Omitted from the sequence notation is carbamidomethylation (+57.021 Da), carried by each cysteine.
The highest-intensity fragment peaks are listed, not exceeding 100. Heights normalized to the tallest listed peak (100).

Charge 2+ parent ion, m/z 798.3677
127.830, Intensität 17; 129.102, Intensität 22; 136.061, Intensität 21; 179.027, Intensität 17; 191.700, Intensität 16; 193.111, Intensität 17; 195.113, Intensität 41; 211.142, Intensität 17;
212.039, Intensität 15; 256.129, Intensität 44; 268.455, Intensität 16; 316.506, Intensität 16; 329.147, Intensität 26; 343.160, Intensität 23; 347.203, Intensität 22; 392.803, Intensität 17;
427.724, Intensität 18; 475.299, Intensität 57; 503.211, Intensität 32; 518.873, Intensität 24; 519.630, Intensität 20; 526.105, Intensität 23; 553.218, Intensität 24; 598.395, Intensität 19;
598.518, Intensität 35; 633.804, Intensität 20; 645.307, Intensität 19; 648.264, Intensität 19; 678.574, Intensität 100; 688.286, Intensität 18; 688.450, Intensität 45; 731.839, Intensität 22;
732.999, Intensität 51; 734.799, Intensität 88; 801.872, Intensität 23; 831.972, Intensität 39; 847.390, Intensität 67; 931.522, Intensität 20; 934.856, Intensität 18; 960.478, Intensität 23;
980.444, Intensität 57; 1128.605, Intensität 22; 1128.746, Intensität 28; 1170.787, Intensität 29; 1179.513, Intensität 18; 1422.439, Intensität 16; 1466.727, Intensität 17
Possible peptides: none found
Precursor neutral mass: 1594.721 Da

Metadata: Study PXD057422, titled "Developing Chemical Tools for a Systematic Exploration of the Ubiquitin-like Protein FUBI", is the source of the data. Derived from Homo sapiens. Sample details: strain: HEK293T; material: cell lysate pulldown; extract: neutravidin affinity pulldown. The protease used was trypsin. The data come from Orbitrap Exploris 480. Charge deconvolution was applied to those fragments whose charge was readable.